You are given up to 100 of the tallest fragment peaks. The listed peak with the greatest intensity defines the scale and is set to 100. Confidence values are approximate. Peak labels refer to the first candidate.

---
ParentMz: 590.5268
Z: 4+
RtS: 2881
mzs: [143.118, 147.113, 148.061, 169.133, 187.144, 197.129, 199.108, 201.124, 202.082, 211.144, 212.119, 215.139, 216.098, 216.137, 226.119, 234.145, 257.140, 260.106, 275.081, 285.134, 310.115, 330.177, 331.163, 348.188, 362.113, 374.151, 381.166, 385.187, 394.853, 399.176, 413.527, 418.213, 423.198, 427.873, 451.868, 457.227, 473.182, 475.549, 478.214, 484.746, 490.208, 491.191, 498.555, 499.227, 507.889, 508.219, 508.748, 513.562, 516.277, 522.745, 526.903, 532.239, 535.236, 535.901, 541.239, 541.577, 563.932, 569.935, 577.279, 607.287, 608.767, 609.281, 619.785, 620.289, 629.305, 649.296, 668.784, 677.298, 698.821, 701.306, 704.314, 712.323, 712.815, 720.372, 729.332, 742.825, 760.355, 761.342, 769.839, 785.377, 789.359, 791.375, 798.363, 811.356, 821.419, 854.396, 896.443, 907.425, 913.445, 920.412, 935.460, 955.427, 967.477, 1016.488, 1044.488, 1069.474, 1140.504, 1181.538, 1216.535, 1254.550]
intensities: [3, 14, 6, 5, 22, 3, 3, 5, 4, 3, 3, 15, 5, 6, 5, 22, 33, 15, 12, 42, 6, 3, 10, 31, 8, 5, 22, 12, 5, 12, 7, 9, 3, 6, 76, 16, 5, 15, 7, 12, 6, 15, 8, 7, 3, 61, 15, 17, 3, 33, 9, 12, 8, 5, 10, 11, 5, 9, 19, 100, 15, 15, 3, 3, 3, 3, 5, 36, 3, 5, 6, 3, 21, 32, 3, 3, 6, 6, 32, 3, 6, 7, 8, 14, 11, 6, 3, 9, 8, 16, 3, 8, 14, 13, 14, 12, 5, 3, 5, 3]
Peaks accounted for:
147.113: y1 +K
234.145: y2 +S
348.188: y3 +N
508.219: y4 +C[+57.0215]
607.287: y5 +V
720.372: y6 +I
821.419: y7 +T
935.460: y8 +N
285.134: b2 +HF
399.176: b3 +N
913.445: b7
457.227: b7^2
1044.488: b8 +M
522.745: b8^2
1181.538: b9 +H
619.785: b10^2 +G
413.527: b10^3
677.298: b11^2 +D
451.868: b11^3
712.815: b12^2 +A
475.549: b12^3
769.839: b13^2 +N
513.562: b13^3
216.137: y2-18
330.177: y3-18
331.163: y3-17
490.208: y4-18
491.191: y4-17
649.296: y12-18^2
381.166: b3-18
478.214: b4-18
668.784: b11-17^2
811.356: b14-18^2
257.140: a2
1016.488: a8
187.144: int TI-28
197.129: int TI-18
202.082: int NS
215.139: int TI
216.098: int NT
260.106: int VC[+57.0215]
275.081: int C[+57.0215]N
310.115: int HGD
362.113: int C[+57.0215]NS
374.151: int VC[+57.0215]N
620.289: b10^2 M+1
Peptide: HFNPRFNMHGDANTIVC[+57.0215]NSK
Certainty: near certain
Mods: carbamidomethylation on C17
Molecular formula: C100H151N33O30S2
Theoretical neutral mass: 2358.0746 Da
Error: +1.5 ppm
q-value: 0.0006
Cleavage: one end was not made by the enzyme
Order not shown by the fragments: H1-F2, P4-N7

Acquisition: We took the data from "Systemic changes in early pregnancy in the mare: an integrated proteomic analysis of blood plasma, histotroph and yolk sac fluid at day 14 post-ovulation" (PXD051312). The sample comes from Equus caballus. Plasma lysed in Na2CO3 with inhibitors, sonicated, urea/thiourea denatured, reduced (DTT), alkylated (iodoacetamide), Lys-C/trypsin digested, lipids precipitated with formic acid, desalted; processed in batches of 12; LC-MS/MS on Orbitrap (Exactive Plus / Exploris 480). Digestion enzyme: trypsin. Fragmentation by HCD.